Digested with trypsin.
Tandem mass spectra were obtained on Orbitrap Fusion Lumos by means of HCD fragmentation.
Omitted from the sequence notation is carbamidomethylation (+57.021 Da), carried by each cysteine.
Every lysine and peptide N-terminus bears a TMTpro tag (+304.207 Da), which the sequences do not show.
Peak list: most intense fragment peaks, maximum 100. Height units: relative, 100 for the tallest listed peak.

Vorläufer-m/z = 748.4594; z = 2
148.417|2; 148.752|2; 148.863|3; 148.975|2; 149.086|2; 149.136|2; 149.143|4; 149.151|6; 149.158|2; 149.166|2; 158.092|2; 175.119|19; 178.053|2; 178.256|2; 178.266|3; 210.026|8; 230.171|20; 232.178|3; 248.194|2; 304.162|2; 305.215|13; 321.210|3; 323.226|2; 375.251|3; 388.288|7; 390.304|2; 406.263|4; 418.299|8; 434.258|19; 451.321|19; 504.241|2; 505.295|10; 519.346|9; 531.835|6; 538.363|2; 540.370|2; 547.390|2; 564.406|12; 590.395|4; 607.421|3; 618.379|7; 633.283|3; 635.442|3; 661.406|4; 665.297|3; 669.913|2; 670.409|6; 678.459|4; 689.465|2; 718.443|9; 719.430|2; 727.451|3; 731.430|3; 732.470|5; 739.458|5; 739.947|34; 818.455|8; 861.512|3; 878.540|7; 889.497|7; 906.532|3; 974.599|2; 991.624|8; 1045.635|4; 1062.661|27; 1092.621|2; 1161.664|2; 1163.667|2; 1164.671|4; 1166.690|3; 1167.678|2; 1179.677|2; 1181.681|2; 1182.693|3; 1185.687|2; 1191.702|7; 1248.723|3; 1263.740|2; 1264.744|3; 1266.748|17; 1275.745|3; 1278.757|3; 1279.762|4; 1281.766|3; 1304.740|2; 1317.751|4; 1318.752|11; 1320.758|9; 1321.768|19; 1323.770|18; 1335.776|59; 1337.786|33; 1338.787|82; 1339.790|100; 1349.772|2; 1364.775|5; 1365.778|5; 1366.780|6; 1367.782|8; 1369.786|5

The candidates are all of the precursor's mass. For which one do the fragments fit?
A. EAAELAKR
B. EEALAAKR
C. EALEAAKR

C (EALEAAKR). The b and y ion matches total 11 for A, 10 for B and 14 for C.

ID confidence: 0.99
Peak labels: y(1) = 175.119 | y(2) = 607.421 | y(3) = 678.459 | y(4)++ = 375.251 | y(5) = 878.540 | y(6) = 991.624 | y(7) = 1062.661 | y(7)++ = 531.835 | b(1) = 434.258 | b(2) = 505.295 | b(3) = 618.379 | b(5) = 818.455 | b(6) = 889.497 | b(7)++ = 661.406 | y(1)-NH3 = 158.092 | y(2)-NH3 = 590.395 | y(4)-NH3 = 732.470 | y(5)-NH3 = 861.512 | y(6)-NH3 = 974.599 | y(7)-NH3 = 1045.635 | a(1) = 406.263 | precursor-H2O++ = 739.458 | precursor-NH3++ = 739.947 | tag ion = 305.215